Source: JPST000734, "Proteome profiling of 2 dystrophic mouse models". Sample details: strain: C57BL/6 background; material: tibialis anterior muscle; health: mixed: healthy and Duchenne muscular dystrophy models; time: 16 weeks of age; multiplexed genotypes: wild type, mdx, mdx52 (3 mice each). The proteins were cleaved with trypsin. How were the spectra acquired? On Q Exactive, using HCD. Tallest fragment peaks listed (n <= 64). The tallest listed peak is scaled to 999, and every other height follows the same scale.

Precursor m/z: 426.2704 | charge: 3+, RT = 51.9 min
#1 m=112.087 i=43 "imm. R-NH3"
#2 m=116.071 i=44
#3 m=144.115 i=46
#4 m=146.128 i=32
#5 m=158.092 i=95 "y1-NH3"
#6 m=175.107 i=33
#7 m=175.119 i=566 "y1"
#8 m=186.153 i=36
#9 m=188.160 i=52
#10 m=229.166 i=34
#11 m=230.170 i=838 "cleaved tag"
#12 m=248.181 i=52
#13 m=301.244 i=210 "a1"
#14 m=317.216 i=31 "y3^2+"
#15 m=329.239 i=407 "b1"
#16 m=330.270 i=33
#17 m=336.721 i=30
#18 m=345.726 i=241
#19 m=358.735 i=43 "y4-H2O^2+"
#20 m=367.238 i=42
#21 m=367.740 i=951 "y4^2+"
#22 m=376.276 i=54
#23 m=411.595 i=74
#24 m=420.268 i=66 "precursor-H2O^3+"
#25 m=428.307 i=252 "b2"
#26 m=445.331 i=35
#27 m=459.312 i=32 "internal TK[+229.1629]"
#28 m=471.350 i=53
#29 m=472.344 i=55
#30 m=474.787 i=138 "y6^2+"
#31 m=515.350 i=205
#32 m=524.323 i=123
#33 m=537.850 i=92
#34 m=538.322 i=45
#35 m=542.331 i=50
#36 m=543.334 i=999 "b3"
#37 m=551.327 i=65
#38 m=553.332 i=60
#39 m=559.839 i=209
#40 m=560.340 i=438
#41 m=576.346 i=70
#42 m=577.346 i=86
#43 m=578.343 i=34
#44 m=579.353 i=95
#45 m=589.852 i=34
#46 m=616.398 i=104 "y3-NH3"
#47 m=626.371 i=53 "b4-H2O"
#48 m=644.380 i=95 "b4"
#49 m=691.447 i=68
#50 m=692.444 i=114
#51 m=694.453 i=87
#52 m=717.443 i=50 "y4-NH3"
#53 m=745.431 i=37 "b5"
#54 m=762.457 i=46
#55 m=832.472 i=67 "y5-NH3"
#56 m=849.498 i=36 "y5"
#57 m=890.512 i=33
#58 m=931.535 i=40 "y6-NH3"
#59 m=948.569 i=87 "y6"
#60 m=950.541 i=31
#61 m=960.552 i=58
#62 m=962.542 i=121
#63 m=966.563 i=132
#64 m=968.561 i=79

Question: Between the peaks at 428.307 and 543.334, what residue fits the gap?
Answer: The observed gap, 115.027, agrees with the residue mass of aspartate (D), 115.027.

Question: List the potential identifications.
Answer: [+229.1629]-VVDTTK[+229.1629]R (0.99)

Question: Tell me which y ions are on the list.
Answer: y1, y3, y4, y5 and y6.